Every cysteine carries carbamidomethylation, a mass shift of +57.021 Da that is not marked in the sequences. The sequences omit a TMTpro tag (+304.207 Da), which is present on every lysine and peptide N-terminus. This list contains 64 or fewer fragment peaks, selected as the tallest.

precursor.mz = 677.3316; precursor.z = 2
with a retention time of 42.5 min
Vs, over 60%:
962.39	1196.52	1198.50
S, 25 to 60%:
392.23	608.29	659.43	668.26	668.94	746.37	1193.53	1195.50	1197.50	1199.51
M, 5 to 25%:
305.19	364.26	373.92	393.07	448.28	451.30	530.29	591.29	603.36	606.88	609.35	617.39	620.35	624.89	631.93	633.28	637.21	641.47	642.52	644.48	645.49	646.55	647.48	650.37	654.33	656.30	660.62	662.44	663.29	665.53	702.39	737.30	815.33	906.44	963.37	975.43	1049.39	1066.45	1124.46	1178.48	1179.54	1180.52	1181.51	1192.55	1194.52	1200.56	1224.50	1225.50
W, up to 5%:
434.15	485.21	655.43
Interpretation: SPQECCLR
Assignment confidence: high, 99%
Mods: only the fixed ones
Formula: C48[13C]7H93N15[15N]2O18S2
Theoretical neutral mass: 1352.6501 Da
Bond coverage: 6 of 7
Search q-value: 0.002
Source protein: Autophagy-related protein 2 homolog B (ATG2B, Q96BY7)
Stretches of unproven order: P2-Q3
What each peak is: 364.26: a1+ | 392.23: b1+ | 393.07: b1+ M+1 | 448.28: y3+ | 591.29: y4-NH3+ | 608.29: y4+ | 609.35: y4+ M+1 | 617.39: b3+ | 668.26: prec-H2O++ | 737.30: y5+ | 746.37: b4+ | 906.44: b5+ | 962.39: y7+ | 963.37: y7+ M+1 | 1049.39: b6-NH3+ | 1066.45: b6+ | 1179.54: b7+ | 1180.52: b7+ M+1

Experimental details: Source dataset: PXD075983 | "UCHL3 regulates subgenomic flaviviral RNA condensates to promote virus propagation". The sample under study is from Homo sapiens. Conditions of this sample: strain: HEK293; material: streptavidin pulldown of cell lysate; extract: biotinylated proteins (BASU proximity labelling, streptavidin enrichment); mixed conditions: ZIKV sfRNA-BoxB or control RNA motif, Zika virus or mock infection. Proteolysis was carried out with trypsin. The fragmentation method was CID, and the measurements were made on Q Exactive HF. MS2 resolution: low (0.5 m/z tolerance).